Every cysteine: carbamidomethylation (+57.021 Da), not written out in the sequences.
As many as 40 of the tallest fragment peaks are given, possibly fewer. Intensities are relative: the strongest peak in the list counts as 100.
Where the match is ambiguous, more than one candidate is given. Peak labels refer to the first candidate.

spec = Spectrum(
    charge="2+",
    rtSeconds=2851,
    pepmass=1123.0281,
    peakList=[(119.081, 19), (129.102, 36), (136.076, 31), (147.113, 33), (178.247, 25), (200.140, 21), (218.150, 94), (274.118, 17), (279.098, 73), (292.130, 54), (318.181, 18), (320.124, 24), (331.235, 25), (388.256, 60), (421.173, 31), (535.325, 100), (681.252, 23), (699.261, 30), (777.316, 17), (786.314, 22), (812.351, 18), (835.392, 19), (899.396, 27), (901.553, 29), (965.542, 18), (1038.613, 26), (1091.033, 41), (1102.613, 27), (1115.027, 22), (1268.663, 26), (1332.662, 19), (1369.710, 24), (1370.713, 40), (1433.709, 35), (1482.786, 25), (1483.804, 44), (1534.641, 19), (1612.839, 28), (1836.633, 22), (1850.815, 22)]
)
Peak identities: 147.113 -> y1 +K, 218.150 -> y2 +A, 331.235 -> y3 +I, 388.256 -> y4 +G, 535.325 -> y5 +F, 965.542 -> y9, 1102.613 -> y10 +H, 1332.662 -> y12 +DD, 1433.709 -> y13 +T, 279.098 -> b2 +YD, 699.261 -> b5 +TW(kyn)E, 812.351 -> b6 +L, 129.102 -> y1-H2O, 200.140 -> y2-H2O, 901.553 -> y9-CH4SO, 1038.613 -> y10-CH4SO, 1268.663 -> y12-CH4SO, 1369.710 -> y13-CH4SO, 1482.786 -> y14-CH4SO, 681.252 -> b5-H2O, 1850.815 -> b16-CH4SO, 1091.033 -> precursor-CH4SO²⁺, 274.118 -> internal TW(kyn)-H2O, 292.130 -> internal TW(kyn), 318.181 -> internal IFG, 320.124 -> internal W(kyn)E, 421.173 -> internal TW(kyn)E, 136.076 -> Y immonium, 1370.713 -> y13-CH4SO isotope
Possible peptides:
  YDTW(kyn)ELTDDHGM(ox)LIFGIAK (85%)
Modified residues: oxidation to kynurenine on W4 and oxidation on M12 | Theoretical neutral mass: 2244.0409 Da | Precursor error: +0.3 ppm | Matched intensity: 79% | Order not shown by the fragments: Y1-D2, T3-E5, G11-I14

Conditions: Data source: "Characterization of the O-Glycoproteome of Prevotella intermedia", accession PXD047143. The biological material was derived from Prevotella intermedia ATCC 25611 = DSM 20706. Cleaved with trypsin. Which instrument? Orbitrap Fusion Lumos.